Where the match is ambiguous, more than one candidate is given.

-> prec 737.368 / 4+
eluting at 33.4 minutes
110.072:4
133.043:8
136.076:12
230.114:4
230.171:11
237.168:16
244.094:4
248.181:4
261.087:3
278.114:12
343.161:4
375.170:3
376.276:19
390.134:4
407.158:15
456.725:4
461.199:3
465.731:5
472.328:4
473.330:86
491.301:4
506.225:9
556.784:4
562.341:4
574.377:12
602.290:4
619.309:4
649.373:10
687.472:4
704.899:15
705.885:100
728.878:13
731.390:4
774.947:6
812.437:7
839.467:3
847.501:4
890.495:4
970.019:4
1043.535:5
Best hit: YNEVLTQC[Carbamidomethyl]C[Carbamidomethyl]TESDK[TMT6plex]AAC[Carbamidomethyl]LTPK[TMT6plex], secure, 99%
Calculated monoisotopic mass: 2945.4339 Da
Matched intensity: 53%
Source protein: Albumin (Alb, P02770)
Protein's organism: Rattus norvegicus
Measured neutral mass: 2945.443 Da
Order taken from the database: Y1-N2, T6-T10, S12-L18
Interpreted peaks: y_1 (376.276); y_2 (473.330); y_2²⁺ (237.168); y_3 (574.377); y_10²⁺ (774.947); y_11²⁺ (839.467); b_2 (278.114); b_3 (407.158); b_4 (506.225); b_5 (619.309); b_2-NH3 (261.087); b_3-NH3 (390.134); TQ internal (230.114); NE internal (244.094); NEV internal (343.161); C[Carbamidomethyl]LT internal (375.170); imm C(cam) (133.043); imm Y (136.076); tag ion (230.171)

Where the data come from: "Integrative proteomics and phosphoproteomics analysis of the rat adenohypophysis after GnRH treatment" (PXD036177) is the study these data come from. Species sampled: Rattus norvegicus. Sample details: material: adenohypophysis; multiplexed conditions: negative control and GnRH (gonadorelin) treated. The protease here was trypsin. The fragmentation method was HCD, and the measurements were made on Q Exactive HF.